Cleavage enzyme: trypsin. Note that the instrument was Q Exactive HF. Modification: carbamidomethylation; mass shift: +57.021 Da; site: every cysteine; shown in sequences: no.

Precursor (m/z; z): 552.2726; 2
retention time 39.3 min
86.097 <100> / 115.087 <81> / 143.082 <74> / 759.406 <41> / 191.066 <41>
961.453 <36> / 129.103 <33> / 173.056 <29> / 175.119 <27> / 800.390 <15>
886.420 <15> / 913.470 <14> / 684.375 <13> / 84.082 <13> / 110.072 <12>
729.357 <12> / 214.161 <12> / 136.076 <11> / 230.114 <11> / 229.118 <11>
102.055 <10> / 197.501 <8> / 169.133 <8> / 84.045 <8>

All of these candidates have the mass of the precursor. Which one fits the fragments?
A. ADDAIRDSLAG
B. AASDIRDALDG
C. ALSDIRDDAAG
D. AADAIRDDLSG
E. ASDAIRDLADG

Option B, AASDIRDALDG.

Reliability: firm, 99%
Identified fragments:
mz,ion
86.097,Imm-L/I
115.087,a2+
143.082,b2+
759.406,y7+
191.066,y2+
961.453,y9+
173.056,y2-H2O+
800.390,b8+
913.470,b9+
729.357,b7+
230.114,b3+
229.118,internal DI